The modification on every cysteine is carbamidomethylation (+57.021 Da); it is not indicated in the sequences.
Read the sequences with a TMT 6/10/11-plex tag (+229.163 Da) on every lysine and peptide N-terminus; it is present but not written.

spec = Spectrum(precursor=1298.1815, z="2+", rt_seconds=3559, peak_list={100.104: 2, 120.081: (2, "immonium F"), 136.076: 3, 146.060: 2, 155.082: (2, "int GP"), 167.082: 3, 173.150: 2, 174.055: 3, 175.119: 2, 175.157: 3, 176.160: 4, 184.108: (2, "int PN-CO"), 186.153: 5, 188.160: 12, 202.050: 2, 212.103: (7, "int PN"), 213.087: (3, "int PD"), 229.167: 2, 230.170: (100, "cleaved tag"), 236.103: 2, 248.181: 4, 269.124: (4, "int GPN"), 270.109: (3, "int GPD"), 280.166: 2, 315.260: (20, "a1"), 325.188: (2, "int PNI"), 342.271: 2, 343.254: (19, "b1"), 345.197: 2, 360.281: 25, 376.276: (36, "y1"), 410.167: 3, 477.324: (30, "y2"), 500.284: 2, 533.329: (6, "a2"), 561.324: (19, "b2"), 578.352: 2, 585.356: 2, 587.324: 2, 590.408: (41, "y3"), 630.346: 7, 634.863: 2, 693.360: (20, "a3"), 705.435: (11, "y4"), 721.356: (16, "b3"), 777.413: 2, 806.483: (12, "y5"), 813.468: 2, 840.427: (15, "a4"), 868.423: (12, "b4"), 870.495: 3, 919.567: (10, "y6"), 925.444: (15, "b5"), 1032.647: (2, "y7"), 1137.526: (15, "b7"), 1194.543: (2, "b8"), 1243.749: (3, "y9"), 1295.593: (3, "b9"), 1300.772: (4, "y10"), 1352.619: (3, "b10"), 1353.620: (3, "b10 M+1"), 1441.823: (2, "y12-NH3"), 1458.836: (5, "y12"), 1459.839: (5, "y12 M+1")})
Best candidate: IW[Dioxidation]CFGPDGTGPNILTDITK
How sure: 90%
Modified residues: dioxidation on W2 | Molecular formula: C111[13C]8H185N25[15N]2O35S | Matched intensity: 81% | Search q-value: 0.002 | Protein: Elongation factor 2 (Eef2, P58252) | Order not fixed by the main ion series: P6-D7, P11-N12

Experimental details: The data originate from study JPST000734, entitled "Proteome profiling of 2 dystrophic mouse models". Sampled organism(s): Mus musculus. Muscle cryosections lysed in SDS, filter-aided digestion with trypsin, TMT10plex labelling, IPG-IEF pH 3.7-4.9 peptide fractionation; nanoLC C18 with DMSO/formic acid gradient, Q Exactive data-dependent top-5 HCD. Conditions of this sample: strain: C57BL/6 background; material: tibialis anterior muscle; health: mixed: healthy and Duchenne muscular dystrophy models; multiplexed genotypes: wild type, mdx, mdx52 (3 mice each); fraction: IEF fraction 24. The protease used was trypsin. Mass spectrometer Q Exactive, fragmentation HCD.